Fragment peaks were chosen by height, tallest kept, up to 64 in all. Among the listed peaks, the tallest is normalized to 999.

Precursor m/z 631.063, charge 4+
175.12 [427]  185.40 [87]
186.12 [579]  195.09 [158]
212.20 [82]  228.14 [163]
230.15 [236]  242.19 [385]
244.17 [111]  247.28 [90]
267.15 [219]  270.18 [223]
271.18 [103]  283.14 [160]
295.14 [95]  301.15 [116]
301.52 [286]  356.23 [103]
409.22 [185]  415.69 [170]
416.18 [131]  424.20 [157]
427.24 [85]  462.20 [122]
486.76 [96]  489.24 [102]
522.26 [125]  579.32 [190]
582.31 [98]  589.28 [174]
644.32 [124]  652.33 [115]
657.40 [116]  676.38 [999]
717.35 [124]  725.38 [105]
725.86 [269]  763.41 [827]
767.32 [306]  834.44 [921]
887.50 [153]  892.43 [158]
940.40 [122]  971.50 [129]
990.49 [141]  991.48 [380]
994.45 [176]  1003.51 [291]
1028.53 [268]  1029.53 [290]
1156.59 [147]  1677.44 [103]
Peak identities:
175.12	y1
409.22	y3
579.32	y5
676.38	y6
763.41	y7
834.44	y8
971.50	y9
1028.53	y10
1156.59	y11
652.33	y12++
725.86	y13++
186.12	b2
301.15	b3
416.18	b4
415.69	b9++
717.35	y13-NH3++
283.14	b3-H2O
940.40	b10-H2O
195.09	internal-GH
267.15	internal-FF-CO
295.14	internal-FF
1029.53	y10 isotope
Ranked matches:
1) GKDDGKGGDQIFFQGHASPGIYAR | 0.99
Theoretical neutral mass: 2520.2146 Da | Share of listed intensity explained: 58% | Bonds covered: 15 of 23 | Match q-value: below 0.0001 | Observed mass: 2520.223 Da | Residues the ladder does not order: G1-K2, G5-D9, Q10-I11, G20-I21, Y22-A23

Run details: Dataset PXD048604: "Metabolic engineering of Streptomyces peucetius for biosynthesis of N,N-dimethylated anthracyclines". The sample was taken from Streptomyces peucetius subsp. caesius. Protein cleavage by trypsin. The spectra come from Q Exactive HF, and fragmentation was by HCD.